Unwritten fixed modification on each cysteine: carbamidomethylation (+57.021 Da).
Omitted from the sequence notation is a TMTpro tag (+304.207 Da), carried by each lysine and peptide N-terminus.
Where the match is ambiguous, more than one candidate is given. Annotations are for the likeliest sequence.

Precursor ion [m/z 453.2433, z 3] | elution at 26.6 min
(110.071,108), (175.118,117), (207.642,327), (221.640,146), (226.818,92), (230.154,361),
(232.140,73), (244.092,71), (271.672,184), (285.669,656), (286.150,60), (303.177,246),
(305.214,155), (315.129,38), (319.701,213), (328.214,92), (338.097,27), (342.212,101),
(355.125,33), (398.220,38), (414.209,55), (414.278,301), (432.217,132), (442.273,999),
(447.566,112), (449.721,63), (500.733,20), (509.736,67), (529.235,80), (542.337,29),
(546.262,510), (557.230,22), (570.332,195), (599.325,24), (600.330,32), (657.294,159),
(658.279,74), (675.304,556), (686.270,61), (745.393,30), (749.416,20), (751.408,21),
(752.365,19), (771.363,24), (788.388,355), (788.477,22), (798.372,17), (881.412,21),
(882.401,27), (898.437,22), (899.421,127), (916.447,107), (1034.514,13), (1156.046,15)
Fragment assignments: 110.07 is imm H, 175.12 is y1, 221.64 is b1++, 232.14 is y2, 244.09 is int EN, 285.67 is b2++, 286.15 is y3-NH3, 303.18 is y3, 305.21 is cleaved tag, 315.13 is int NEA, 342.21 is b3++, 398.22 is b4-NH3++, 414.21 is y4-H2O, 414.28 is a1, 432.22 is y4, 442.27 is b1, 447.57 is p-NH3+++, 449.72 is y8-H2O++, 529.24 is y5-NH3, 542.34 is a2, 546.26 is y5, 570.33 is b2, 657.29 is y6-H2O, 658.28 is y6-NH3, 675.30 is y6, 771.36 is y7-NH3, 788.39 is y7, 898.44 is y8-H2O, 899.42 is y8-NH3, 916.45 is y8
Call: HQLENEAGR (confidence 99%)
Calculated mass: 1356.7071 Da
Backbone bonds with an ion: 8 of 8
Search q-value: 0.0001
Neutral mass: 1356.708 Da

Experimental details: The digestion used trypsin. Source instrument: Orbitrap Fusion Lumos.